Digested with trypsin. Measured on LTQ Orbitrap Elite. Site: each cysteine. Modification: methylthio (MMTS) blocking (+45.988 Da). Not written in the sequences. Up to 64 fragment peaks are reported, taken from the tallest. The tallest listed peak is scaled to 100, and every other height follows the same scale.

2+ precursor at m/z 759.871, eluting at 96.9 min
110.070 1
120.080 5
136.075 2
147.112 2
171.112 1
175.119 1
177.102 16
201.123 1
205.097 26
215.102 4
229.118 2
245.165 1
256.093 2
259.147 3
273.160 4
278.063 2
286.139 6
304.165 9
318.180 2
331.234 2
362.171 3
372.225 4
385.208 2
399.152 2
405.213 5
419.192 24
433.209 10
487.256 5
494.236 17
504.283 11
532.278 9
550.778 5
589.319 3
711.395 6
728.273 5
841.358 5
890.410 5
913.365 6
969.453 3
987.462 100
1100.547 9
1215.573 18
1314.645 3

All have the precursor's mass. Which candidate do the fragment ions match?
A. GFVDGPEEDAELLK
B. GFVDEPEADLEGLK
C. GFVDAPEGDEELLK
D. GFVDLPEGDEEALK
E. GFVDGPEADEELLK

D

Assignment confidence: 0.99
Peak identities: imm(F) (120.080), y1 (147.112), a2 (177.102), int. DL-CO (201.123), b2 (205.097), int. VD (215.102), int. DL (229.118), b3 (304.165), y3 (331.234), int. FVD (362.171), int. PEGD (399.152), b4 (419.192), y9(2+) (494.236), a5 (504.283), b5 (532.278), y10(2+) (550.778), y5 (589.319), y8 (890.410), y9-H2O (969.453), y9 (987.462), y10 (1100.547), y11 (1215.573), y12 (1314.645)